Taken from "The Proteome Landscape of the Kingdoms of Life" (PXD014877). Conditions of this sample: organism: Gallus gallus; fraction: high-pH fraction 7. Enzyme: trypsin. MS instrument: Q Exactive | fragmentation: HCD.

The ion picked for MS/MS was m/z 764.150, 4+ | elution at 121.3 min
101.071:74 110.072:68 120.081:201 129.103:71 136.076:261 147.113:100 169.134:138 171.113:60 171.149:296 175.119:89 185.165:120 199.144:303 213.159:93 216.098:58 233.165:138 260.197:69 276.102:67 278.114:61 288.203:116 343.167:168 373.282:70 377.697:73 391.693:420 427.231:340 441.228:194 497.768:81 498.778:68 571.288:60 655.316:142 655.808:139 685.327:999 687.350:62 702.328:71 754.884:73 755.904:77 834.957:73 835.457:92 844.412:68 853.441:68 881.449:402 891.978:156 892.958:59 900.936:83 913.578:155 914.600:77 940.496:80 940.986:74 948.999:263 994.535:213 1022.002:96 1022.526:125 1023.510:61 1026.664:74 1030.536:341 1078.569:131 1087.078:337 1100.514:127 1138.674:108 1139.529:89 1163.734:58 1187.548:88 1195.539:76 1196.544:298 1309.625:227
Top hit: TSRPENPVIYNNNEDFHIGQAK[+57.0215]VILK [70%]
Explained peaks: {"b6": 685.327, "b7(2+)": 391.693, "b8": 881.449, "y17(2+)": 1030.536, "y18(2+)": 1087.078, "y16(2+)": 948.999, "Imm-Y": 136.076, "b9": 994.535, "Imm-F": 120.081, "b8(2+)": 441.228, "b6(2+)": 343.167, "y15(2+)": 891.978, "y8": 913.578, "y18-NH3(2+)": 1078.569, "internal VI-CO": 185.165, "y1": 147.113, "internal VI": 213.159, "y14(2+) isotope": 835.457, "b9(2+)": 497.768, "y16-NH3(2+)": 940.496, "y9": 1026.664, "Imm-Q": 101.071, "y14(2+)": 834.957, "y1-H2O": 129.103, "y3": 373.282, "y2": 260.197, "Imm-H": 110.072, "y17(3+)": 687.350, "internal YN": 278.114, "b5": 571.288, "internal IG": 171.113, "y10": 1163.734}